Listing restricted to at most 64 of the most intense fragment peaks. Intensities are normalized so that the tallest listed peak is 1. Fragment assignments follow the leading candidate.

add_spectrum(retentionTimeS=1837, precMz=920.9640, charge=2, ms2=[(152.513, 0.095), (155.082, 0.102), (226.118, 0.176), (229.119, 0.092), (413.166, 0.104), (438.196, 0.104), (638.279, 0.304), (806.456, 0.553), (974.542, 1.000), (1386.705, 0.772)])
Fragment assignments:
- y8, 806.456
- y10, 974.542
- y14, 1386.705
- int(PG), 155.082
- int(APG), 226.118
- int(PDAE), 413.166
- int(PGAPD), 438.196
Peptide candidates: {"SAAPGAPDAEPAPPPTPAAR": "60%"}
Measured neutral mass: 1839.913 Da

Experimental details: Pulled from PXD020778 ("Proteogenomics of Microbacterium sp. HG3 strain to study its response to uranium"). The sample was taken from Microbacterium sp. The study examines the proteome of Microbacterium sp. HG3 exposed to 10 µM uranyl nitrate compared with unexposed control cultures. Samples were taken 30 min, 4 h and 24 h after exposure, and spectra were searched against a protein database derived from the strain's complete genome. Sample details: strain: HG3. Enzyme used for proteolysis: trypsin. The data come from Q Exactive HF.